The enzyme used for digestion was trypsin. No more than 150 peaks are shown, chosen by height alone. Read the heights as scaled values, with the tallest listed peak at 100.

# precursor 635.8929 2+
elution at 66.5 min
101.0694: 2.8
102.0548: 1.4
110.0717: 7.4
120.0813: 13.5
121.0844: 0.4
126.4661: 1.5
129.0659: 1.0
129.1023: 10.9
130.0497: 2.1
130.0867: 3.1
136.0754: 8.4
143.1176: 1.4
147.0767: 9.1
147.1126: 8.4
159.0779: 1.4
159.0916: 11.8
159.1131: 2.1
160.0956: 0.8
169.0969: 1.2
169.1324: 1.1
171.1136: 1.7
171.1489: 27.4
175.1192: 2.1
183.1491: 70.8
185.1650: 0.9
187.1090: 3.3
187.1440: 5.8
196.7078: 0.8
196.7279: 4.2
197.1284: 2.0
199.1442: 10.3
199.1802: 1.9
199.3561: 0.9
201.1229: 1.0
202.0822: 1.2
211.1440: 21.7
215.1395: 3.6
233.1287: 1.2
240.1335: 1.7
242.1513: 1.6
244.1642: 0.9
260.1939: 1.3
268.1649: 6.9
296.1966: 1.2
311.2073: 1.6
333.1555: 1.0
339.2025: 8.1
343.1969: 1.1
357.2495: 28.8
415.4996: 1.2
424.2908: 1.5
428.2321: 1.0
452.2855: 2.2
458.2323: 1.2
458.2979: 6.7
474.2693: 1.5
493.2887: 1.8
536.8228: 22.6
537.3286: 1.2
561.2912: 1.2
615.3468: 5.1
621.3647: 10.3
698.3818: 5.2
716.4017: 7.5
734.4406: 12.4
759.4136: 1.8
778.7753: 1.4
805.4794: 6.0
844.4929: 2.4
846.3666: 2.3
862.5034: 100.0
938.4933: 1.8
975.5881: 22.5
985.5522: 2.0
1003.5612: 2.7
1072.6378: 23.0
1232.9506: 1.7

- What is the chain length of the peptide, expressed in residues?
  Length: 12 residues.

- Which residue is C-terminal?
  Residue: lysine (K).

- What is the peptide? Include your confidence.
    VVPIGALYTPLK (prob. 0.99)

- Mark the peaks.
    101.0694 GA-CO internal
  129.0659 GA internal
  129.1023 y1-H2O
  130.0867 y1-NH3
  136.0754 immonium Y
  143.1176 IG-CO internal
  147.1126 y1
  169.1324 VP-CO internal
  171.1136 IG internal
  171.1489 a2
  183.1491 PI-CO internal
  197.1284 VP internal
  199.1442 b2
  211.1440 PI internal
  242.1513 IGA internal
  260.1939 y2
  268.1649 PIG internal
  296.1966 b3
  339.2025 PIGA internal
  357.2495 y3
  452.2855 PIGAL internal
  458.2979 y4
  536.8228 y10++
  537.3286 y10++ isotope
  615.3468 PIGALY internal
  621.3647 y5
  734.4406 y6
  805.4794 y7
  844.4929 y8-H2O
  862.5034 y8
  975.5881 y9
  1072.6378 y10

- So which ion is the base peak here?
  Assignment for m/z 862.5034: y8, i.e. the last 8 residues (GALYTPLK), charge 1+.

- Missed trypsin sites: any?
  Zero.

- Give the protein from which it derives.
  Protein transport protein SEC23 (SMACR_04008, A0A8S8ZPE0), residues 37 to 48.